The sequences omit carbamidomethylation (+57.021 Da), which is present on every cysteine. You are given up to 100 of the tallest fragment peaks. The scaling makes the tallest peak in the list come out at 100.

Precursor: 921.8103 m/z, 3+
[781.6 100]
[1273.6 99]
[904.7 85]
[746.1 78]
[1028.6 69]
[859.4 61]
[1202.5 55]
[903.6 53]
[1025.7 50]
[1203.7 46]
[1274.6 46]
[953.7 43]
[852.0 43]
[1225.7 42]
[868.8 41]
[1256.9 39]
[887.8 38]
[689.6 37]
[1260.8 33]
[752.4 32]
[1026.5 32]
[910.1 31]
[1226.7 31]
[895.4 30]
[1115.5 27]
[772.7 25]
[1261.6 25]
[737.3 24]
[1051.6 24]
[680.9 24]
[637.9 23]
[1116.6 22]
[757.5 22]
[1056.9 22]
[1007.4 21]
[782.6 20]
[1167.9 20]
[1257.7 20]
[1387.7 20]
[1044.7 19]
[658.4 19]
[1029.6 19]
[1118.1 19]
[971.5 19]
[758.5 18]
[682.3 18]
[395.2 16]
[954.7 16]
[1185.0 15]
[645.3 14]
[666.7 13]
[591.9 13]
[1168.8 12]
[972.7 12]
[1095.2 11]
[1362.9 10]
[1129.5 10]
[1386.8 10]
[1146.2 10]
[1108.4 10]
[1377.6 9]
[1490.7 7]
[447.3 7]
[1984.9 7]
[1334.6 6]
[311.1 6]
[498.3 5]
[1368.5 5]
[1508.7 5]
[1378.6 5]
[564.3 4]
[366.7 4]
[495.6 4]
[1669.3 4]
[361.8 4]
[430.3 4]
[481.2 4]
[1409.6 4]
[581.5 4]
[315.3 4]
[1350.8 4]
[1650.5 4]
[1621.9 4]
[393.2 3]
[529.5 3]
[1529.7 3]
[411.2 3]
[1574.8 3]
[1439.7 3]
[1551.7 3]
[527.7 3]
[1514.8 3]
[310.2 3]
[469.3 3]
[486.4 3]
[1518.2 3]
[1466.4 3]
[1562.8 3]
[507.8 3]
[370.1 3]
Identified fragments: 315.3: y3 +APK, 430.3: y4 +D, 658.4: y6 +EV, 757.5: y7 +V, 971.5: y9 +LT, 486.4: y9++, 1028.6: y10 +G, 1115.5: y11 +S, 1202.5: y12 +S, 1273.6: y13 +A, 1386.8: y14 +I, 1514.8: y15 +Q, 1185.0: y23++, 1256.9: y24++ +E[Methyl], 395.2: b3 +NHE[Methyl], 752.4: b6 +EEV, 469.3: b8++ +KG, 1377.6: b12, 689.6: b12++, 1490.7: b13 +I, 746.1: b13++, 781.6: b14++ +A, 868.8: b16++ +SS, 953.7: b18++ +GL, 1118.1: b21++ +TVE, 1167.9: b22++ +V, 1260.8: b24++ +DA, 859.4: b16-H2O++, 1044.7: b20-H2O++, 737.3: b13-H2O++ or b13-NH3++, 972.7: y9 isotope, 1029.6: y10 isotope, 1116.6: y11 isotope, 1203.7: y12 isotope, 1274.6: y13 isotope, 1378.6: b12 isotope
Candidate sequences:
#1 NHE[Methyl]EEVKGLQAQIASSGLTVEVDAPK	likely, 80%
Neutral mass: 2762.409 Da

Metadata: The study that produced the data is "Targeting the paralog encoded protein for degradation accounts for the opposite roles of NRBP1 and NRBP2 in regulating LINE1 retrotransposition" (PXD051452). Sample source (organism): Homo sapiens. Recorded for this sample: strain: MCF-7; material: cells; extract: immunoprecipitate, in-gel trypsin digest. Enzyme used for proteolysis: trypsin. Fragment m/z values are accurate only to about 0.5.